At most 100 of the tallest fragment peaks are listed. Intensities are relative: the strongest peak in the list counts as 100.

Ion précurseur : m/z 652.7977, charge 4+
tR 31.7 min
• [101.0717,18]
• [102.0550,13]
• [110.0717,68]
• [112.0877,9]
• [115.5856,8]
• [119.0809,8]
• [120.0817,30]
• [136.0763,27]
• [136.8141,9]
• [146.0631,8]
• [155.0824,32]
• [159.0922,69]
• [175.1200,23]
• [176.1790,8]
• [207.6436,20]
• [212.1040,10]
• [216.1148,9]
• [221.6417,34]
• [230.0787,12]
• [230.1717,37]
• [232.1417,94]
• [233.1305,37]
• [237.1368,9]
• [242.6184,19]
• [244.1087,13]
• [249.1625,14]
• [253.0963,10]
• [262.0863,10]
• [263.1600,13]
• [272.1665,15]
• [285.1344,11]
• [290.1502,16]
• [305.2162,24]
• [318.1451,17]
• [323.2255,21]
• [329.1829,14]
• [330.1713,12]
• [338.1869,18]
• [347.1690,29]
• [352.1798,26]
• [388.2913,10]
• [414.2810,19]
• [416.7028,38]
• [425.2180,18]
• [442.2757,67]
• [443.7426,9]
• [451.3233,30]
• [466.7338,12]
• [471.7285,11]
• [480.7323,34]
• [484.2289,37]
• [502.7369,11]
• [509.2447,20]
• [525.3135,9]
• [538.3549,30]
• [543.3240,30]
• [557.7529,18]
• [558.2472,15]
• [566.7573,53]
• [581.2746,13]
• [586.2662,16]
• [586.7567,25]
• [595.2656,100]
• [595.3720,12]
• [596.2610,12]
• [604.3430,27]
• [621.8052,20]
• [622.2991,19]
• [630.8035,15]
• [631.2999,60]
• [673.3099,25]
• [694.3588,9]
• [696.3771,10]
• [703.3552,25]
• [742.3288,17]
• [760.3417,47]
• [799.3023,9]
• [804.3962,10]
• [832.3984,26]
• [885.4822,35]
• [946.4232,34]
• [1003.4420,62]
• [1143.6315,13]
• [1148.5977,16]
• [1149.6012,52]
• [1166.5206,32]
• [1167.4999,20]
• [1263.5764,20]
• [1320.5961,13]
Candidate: [+304.2071]-HTC[+57.0215]EQGDGVGPYGWEFHDGR
Conf.: 0.99
Precursor error: +3.6 ppm
Backbone bonds with an ion: 17 of 19
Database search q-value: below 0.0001
Observed mass: 2607.162 Da
Labelled peaks: 101.0717 [immonium Q]; 102.0550 [immonium E]; 110.0717 [immonium H]; 112.0877 [immonium R-17]; 120.0817 [immonium F]; 136.0763 [immonium Y]; 155.0824 [internal-GP]; 159.0922 [immonium W]; 175.1200 [y1]; 216.1148 [internal-GW-28]; 221.6417 [b1^2]; 230.0787 [internal-GDG]; 232.1417 [y2]; 242.6184 [y4^2]; 244.1087 [internal-GW]; 253.0963 [internal-HD]; 262.0863 [internal-TC[+57.0215]]; 263.1600 [b2-18^2]; 272.1665 [b2^2]; 285.1344 [internal-FH]; 305.2162 [tag ion]; 318.1451 [internal-GPY]; 347.1690 [y3]; 352.1798 [b3^2]; 414.2810 [a1]; 416.7028 [b4^2]; 442.2757 [b1]; 471.7285 [b5-18^2]; 480.7323 [b5^2]; 484.2289 [y4]; 509.2447 [b6^2]; 525.3135 [b2-18]; 543.3240 [b2]; 557.7529 [b7-18^2]; 558.2472 [b7-17^2]; 566.7573 [b7^2]; 586.2662 [b8-18^2]; 586.7567 [b8-17^2]; 595.2656 [b8^2]; 631.2999 [y5]; 673.3099 [b10^2]; 703.3552 [b3]; 742.3288 [y6-18]; 760.3417 [y6]; 832.3984 [b4]; 946.4232 [y7]; 1003.4420 [y8]

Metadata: Sample from Mus musculus. Sample conditions: material: medial prefrontal cortex. Proteins were digested with trypsin. The instrument was Orbitrap Fusion Lumos.